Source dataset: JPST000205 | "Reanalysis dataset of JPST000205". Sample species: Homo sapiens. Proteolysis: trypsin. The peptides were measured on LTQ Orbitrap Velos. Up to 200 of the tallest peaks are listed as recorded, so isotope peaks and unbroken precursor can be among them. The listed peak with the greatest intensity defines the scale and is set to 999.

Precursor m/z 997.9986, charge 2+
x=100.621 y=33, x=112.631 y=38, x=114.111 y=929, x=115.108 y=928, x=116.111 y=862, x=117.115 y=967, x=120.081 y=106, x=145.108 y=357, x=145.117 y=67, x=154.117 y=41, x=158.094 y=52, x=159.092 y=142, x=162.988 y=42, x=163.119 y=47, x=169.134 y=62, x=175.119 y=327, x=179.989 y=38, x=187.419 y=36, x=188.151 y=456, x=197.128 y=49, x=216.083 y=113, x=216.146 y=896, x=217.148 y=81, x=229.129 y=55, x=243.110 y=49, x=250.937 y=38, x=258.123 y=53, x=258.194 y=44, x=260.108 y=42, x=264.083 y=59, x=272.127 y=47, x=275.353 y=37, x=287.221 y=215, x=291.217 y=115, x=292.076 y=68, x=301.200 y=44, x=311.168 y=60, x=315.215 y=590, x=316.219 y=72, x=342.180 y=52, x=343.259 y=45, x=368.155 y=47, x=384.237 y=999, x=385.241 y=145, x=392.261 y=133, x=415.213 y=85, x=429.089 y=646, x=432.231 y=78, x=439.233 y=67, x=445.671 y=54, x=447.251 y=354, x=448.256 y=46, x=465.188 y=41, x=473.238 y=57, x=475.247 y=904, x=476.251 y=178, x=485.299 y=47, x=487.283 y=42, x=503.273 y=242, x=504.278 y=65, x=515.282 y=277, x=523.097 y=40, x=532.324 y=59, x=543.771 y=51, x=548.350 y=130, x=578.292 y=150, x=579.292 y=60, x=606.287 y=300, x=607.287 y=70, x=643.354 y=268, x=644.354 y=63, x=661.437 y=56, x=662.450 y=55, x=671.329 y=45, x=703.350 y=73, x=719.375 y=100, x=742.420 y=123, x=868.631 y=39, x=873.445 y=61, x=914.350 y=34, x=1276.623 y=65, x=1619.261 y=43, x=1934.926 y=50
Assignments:
y_1	175.119
y_3	432.231
y_4	503.273
y_6	703.350
y_8	873.445
y_12	1276.623
b_1	216.146
b_2	315.215
b_3	475.247
b_4	606.287
b_5	719.375
y_1-NH3	158.094
y_2-NH3	229.129
y_3-NH3	415.213
a_1	188.151
a_2	287.221
a_3	447.251
a_4	578.292
internal-AW	258.123
internal-VC(+57.02)	260.108
internal-C(+57.02)M-CO	264.083
internal-C(+57.02)M	292.076
Imm-W	159.092
whole tag	145.108
reporter	114.111
reporter	115.108
reporter	116.111
reporter	117.115
b_1 M+1	217.148
b_2 M+1	316.219
a_3 M+1	448.256
b_3 M+1	476.251
y_4 M+1	504.278
a_4 M+1	579.292
b_4 M+1	607.287
Potential peptides: {"(+144.10)-AVC(+57.02)MLSNTTAVAEAWAR": 0.99}
Elemental formula: C82[13C]3H139N24[15N]O26S2
Theoretical neutral mass: 1993.9836 Da
Precursor error: -0.5 ppm
Bond coverage: 10 of 16
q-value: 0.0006
From protein: Tubulin alpha-1C chain (TUBA1C, Q9BQE3)
Protein positions: 374-390
Residues the ladder does not order: S6-T9, A10-V11, A12-E13, W15-A16